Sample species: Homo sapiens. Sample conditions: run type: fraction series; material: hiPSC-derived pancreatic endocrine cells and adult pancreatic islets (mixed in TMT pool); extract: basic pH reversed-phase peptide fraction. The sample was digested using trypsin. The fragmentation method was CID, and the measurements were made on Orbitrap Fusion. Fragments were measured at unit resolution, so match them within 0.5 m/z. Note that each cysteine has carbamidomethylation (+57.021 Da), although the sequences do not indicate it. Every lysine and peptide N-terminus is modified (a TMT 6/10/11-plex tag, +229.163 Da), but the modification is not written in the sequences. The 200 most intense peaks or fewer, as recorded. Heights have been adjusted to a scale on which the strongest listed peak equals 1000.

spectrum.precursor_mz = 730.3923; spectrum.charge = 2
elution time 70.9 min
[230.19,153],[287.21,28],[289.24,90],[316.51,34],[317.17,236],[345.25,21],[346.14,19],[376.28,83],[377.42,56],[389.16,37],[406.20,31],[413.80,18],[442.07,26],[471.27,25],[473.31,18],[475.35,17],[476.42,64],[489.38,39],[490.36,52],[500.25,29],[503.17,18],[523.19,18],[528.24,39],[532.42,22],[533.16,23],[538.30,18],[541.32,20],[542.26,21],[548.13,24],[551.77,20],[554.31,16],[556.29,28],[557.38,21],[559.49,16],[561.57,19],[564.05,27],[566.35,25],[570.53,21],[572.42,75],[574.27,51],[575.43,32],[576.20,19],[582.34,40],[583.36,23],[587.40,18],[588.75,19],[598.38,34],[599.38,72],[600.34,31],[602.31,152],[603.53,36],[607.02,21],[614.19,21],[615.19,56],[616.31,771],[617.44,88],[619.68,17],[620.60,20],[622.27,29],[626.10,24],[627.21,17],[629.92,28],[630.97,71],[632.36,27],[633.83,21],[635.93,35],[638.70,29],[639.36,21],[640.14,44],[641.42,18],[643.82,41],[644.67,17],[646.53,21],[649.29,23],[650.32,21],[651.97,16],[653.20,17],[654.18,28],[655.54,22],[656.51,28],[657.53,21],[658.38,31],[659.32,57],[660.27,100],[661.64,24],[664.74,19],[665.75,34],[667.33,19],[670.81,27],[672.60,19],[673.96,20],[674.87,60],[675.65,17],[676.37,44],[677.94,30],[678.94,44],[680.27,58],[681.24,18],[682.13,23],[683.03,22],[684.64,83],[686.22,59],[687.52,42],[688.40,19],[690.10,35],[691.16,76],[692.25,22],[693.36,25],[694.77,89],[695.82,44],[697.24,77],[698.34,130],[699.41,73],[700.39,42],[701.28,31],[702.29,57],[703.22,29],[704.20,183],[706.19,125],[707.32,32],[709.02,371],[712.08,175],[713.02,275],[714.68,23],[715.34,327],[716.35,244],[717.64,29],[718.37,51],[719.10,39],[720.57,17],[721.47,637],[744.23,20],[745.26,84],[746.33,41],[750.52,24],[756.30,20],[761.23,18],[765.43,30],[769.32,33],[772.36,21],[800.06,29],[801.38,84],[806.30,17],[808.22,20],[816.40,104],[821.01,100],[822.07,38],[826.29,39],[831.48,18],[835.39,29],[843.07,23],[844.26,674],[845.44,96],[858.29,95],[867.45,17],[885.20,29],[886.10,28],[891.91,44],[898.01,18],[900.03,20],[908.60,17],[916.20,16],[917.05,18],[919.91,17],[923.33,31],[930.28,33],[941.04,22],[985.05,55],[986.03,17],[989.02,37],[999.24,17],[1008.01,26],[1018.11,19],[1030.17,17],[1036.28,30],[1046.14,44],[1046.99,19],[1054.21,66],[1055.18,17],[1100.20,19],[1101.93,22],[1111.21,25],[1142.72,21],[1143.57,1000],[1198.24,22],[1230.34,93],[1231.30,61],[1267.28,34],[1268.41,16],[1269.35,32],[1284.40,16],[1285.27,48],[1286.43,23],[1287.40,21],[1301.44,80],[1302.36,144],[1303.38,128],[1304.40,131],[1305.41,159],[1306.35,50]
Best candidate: SPGMLEPLGSSR (99%)
Mods: only the fixed ones
Theoretical neutral mass: 1458.7704 Da
Mass error: -0.2 ppm
Explained intensity: 39%
Protein match: Serine/arginine repetitive matrix protein 2 (SRRM2, Q9UQ35)
Species: Homo sapiens
Order taken from the database: P2-G3, P7-L8, G9-R12
Peak identities:
m/z 289.24: a1
m/z 317.17: b1
m/z 389.16: y4-NH3
m/z 406.20: y4
m/z 471.27: b3
m/z 574.27: a4
m/z 602.31: b4
m/z 616.31: y6
m/z 617.44: y6 M+1
m/z 698.34: b5-NH3
m/z 699.41: b5-NH3 M+1
m/z 715.34: b5
m/z 721.47: p-H2O++
m/z 745.26: y7
m/z 746.33: y7 M+1
m/z 816.40: a6
m/z 844.26: b6
m/z 845.44: b6 M+1
m/z 858.29: y8
m/z 1143.57: y11